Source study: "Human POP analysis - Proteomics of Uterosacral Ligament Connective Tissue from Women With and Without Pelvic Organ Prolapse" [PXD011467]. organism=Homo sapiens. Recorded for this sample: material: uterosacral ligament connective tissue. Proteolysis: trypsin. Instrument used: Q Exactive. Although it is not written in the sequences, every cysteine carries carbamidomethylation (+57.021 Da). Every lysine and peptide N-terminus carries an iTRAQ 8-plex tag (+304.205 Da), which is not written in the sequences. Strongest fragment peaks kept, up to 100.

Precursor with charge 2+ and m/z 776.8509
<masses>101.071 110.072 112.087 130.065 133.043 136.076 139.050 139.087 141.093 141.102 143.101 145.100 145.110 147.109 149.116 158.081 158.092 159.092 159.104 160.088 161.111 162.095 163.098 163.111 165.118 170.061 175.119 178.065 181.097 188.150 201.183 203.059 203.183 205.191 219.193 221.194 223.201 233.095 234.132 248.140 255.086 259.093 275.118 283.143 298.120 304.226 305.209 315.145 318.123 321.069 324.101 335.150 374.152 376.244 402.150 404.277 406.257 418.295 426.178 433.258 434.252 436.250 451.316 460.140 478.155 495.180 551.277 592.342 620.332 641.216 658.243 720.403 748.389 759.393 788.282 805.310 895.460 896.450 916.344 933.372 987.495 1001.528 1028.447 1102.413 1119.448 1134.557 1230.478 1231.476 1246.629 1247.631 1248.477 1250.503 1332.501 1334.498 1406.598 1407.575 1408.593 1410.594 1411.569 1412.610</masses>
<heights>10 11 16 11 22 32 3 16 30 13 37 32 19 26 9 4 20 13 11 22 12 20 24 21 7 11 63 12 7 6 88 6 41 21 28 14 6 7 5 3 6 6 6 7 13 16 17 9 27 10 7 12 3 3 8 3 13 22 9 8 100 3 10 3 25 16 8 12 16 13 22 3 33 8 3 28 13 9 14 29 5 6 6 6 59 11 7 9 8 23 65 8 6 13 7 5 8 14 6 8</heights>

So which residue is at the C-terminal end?
Arginine, written R.

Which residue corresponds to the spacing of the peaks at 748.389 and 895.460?
The match is phenylalanine (F): gap 147.071, residue mass 147.068.

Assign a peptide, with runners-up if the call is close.
EWQFYCCR, 0.99

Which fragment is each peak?
175.119 [y1], 335.150 [y2], 495.180 [y3], 658.243 [y4], 805.310 [y5], 933.372 [y6], 1119.448 [y7], 434.252 [b1], 620.332 [b2], 748.389 [b3], 895.460 [b4], 158.092 [y1-NH3], 318.123 [y2-NH3], 478.155 [y3-NH3], 641.216 [y4-NH3], 788.282 [y5-NH3], 916.344 [y6-NH3], 1102.413 [y7-NH3], 406.257 [a1], 592.342 [a2], 720.403 [a3], 101.071 [imm Q], 112.087 [imm R-NH3], 133.043 [imm C(cam)], 136.076 [imm Y], 159.092 [imm W]

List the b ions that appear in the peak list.
b1, b2, b3 and b4.

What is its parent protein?
Dermatopontin (DPT, Q07507), residues 127 to 134.